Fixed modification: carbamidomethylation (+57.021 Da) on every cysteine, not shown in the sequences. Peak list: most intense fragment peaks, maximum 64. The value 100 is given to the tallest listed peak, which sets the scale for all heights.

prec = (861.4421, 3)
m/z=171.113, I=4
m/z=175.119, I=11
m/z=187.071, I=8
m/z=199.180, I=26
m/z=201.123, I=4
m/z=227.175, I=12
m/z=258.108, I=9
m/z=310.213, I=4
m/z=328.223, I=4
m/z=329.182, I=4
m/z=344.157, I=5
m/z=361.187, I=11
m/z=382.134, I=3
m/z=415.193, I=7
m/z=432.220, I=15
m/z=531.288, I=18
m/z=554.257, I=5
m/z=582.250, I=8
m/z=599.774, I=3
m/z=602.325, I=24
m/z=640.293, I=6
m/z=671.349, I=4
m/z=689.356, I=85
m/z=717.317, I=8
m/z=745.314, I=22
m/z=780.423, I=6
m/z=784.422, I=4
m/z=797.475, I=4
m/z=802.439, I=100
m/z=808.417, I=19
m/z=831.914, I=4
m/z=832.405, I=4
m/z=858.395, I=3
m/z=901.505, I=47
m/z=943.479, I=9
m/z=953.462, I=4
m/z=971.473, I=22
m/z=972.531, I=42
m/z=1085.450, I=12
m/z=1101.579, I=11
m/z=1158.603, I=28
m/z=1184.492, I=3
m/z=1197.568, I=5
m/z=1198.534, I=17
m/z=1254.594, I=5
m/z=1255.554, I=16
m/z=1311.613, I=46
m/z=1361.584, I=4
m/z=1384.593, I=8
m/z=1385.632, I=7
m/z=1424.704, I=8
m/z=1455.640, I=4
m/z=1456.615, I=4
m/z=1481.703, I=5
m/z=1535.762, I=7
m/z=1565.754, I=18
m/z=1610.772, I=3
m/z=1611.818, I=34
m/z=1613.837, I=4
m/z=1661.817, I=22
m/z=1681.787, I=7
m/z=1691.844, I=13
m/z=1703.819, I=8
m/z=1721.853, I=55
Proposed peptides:
1. IITVEDHYPEGGLGEAVISAVAGER (99%)
Modifications: none; Monoisotopic mass: 2581.3024 Da; Error: +0.8 ppm; Share of listed intensity explained: 72%; Cleavages seen: 19 of 24; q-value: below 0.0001; From protein: transketolase (g.28438, A0A1B6FLZ4)
Assignments:
171.113 int. GL
175.119 y1
187.071 int. EG
199.180 a2
201.123 int. TV
227.175 b2
258.108 int. GEA
310.213 b3-H2O
328.223 b3
329.182 int. SAVA
344.157 y3-NH3
361.187 y3
382.134 int. EDH
415.193 y4-NH3
432.220 y4
531.288 y5
602.325 y6
671.349 b6
689.356 y7
780.423 a7
784.422 y8-H2O
802.439 y8
808.417 b7
832.405 b16-H2O++
901.505 y9
943.479 a8
953.462 b8-H2O
971.473 b8
972.531 y10
1101.579 y11
1158.603 y12
1197.568 b10
1254.594 b11
1311.613 b12
1424.704 b13
1481.703 b14
1610.772 b15
1611.818 y17
1681.787 b16

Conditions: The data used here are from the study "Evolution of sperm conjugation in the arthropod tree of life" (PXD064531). Recorded for this sample: organism: Cuerna striata; material: spermatostyles (pooled from several males); extract: SDS-PAGE gel slice, in-gel tryptic digest; fraction: gel slice 2. Digestion of the proteins employed trypsin. Instrument of acquisition: Orbitrap Fusion Lumos.